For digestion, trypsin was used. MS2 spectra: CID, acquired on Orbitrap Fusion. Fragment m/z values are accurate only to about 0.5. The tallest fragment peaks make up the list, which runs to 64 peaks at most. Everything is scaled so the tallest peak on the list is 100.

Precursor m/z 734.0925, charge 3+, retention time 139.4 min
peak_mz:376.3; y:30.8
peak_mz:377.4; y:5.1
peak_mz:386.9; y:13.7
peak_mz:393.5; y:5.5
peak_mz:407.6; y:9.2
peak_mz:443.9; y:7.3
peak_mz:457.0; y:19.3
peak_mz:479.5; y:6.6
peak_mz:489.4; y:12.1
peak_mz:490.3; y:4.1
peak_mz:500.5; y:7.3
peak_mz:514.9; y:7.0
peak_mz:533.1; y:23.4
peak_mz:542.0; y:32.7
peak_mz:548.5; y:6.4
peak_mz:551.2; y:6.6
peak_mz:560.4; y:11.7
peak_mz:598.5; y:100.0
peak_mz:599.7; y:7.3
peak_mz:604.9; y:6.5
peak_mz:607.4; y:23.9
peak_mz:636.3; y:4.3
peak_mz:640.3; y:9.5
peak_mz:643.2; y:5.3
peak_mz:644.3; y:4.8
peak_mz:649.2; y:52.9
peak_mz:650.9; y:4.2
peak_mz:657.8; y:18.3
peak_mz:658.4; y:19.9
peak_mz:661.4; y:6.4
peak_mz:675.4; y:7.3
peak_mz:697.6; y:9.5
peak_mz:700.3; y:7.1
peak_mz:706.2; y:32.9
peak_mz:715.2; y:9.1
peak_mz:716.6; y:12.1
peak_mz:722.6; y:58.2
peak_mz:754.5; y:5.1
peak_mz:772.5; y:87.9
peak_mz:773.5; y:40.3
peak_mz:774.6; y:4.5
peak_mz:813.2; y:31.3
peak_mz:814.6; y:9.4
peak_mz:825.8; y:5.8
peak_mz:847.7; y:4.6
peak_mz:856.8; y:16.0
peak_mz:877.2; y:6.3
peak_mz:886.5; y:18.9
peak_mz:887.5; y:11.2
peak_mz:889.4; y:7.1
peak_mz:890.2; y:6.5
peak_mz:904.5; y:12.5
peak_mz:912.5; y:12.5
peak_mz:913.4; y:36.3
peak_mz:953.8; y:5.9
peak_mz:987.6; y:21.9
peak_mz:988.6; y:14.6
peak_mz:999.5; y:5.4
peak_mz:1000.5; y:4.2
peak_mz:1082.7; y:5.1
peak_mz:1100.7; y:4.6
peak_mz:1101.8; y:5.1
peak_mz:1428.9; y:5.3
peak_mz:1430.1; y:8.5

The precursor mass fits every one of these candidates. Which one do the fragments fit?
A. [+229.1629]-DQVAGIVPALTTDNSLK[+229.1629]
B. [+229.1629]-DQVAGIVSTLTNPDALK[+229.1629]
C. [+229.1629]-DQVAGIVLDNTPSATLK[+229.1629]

Chosen: B ([+229.1629]-DQVAGIVSTLTNPDALK[+229.1629]). Per candidate, the matched b and y ions number 8 for A, 18 for B and 8 for C.

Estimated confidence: 99%
Ion assignments: 376.3 (y1), 377.4 (y1 13C), 386.9 (y5^2+), 443.9 (y6^2+), 457.0 (b7^2+), 489.4 (y2), 490.3 (y2 13C), 500.5 (b8^2+), 542.0 (b9-18^2+ or y8-18^2+), 560.4 (y3), 598.5 (b10-18^2+), 607.4 (b10^2+), 643.2 (b4), 657.8 (b11^2+), 675.4 (y4), 700.3 (b5), 706.2 (b12-18^2+), 715.2 (b12^2+), 772.5 (y5), 773.5 (y5 13C), 856.8 (b15^2+), 886.5 (y6), 887.5 (y6 13C), 904.5 (b16-18^2+ or b16-17^2+), 912.5 (b7), 913.4 (b16^2+), 987.6 (y7), 988.6 (y7 13C), 999.5 (b8), 1000.5 (b8 13C), 1428.9 (b12)